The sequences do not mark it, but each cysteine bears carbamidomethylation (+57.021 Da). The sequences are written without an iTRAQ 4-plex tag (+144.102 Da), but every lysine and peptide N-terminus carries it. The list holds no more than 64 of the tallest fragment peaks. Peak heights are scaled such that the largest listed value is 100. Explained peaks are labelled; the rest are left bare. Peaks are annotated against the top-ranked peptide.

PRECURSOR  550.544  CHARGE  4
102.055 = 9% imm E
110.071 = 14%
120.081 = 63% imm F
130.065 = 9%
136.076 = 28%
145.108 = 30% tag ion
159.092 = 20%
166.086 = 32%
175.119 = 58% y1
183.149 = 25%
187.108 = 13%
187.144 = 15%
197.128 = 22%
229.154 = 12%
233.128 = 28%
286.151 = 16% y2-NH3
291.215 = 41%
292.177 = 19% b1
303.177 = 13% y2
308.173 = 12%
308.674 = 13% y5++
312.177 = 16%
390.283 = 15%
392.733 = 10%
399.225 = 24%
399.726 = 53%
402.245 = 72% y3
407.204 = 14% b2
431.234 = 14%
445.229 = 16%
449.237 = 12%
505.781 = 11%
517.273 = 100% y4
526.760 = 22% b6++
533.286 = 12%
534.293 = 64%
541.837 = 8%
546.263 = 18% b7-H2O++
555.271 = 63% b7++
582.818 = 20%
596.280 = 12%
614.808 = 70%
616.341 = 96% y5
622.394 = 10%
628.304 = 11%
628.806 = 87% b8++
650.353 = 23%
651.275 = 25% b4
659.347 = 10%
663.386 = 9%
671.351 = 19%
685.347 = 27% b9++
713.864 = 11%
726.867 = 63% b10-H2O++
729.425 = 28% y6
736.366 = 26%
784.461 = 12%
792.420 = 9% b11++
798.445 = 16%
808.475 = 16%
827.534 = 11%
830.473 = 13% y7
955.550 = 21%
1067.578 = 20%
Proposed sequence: FDEDEKGFITIVDVQR
Chance of being right: 99%
PTMs: only the fixed ones; Molecular formula: C93[13C]6H155N23[15N]2O31; Intensity explained: 51%; Bonds covered: 13 of 15; Source protein: Glycerol-3-phosphate dehydrogenase, mitochondrial (Gpd2, Q64521); Protein positions: 635-650; Protein's organism: Mus musculus; Precursor neutral mass: 2198.147 Da; Order taken from the database: E3-D4, E5-K6

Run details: Organism(s): Mus musculus. Experimental condition: material: sperm; itraq mix: Cmtm4 knockout and wild type. Enzyme used for proteolysis: trypsin. MS used: Q Exactive.